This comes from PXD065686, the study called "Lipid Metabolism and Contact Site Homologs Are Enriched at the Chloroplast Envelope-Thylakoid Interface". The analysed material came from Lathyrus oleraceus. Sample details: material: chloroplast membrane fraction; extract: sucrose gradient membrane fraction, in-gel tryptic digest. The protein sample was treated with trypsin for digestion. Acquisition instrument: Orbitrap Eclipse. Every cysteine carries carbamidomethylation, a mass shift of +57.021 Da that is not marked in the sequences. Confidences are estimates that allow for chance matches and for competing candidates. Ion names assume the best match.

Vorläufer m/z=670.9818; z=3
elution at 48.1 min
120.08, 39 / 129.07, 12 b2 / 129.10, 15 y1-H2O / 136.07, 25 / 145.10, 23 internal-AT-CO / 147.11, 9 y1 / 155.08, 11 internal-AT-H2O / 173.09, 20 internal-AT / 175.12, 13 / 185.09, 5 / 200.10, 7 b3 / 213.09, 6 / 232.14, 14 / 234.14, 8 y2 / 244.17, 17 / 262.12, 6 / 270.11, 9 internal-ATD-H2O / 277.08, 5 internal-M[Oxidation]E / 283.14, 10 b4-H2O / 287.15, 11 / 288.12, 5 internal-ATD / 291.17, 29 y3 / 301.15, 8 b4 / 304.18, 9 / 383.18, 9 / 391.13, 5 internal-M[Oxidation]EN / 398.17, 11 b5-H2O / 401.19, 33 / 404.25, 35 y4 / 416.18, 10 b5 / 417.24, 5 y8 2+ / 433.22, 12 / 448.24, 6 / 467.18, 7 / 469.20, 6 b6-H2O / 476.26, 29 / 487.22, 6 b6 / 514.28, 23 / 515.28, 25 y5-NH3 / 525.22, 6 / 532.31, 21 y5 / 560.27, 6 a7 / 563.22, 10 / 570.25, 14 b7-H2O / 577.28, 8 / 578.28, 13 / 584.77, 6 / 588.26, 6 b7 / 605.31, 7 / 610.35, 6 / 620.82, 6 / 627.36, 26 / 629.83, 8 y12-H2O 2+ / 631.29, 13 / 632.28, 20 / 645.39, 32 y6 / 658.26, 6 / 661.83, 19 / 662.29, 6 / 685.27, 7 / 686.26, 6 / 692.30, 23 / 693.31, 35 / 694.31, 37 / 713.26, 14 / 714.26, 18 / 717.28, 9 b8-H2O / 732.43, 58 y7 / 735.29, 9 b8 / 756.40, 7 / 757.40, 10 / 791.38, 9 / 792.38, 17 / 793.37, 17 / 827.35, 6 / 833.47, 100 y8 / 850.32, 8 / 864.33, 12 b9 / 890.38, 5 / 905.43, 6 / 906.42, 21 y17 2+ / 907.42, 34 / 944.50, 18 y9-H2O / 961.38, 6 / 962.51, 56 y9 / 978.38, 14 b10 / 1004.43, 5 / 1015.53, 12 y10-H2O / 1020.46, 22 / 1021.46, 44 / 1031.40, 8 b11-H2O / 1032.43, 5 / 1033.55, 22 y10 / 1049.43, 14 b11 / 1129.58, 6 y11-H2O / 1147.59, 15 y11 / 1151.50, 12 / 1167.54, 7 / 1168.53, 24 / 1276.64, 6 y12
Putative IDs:
1) AGATDATM[Oxidation]ENAETSLQLGSK: high, 99%
Modified residues: oxidation on M8 | Calculated mass: 2009.9212 Da | Share of listed intensity explained: 48% | Protein match: K(+) efflux antiporter 3 (KIW84_072687, A0A9D4VLY1) | Protein positions: 642-661 | Protein's organism: Pisum sativum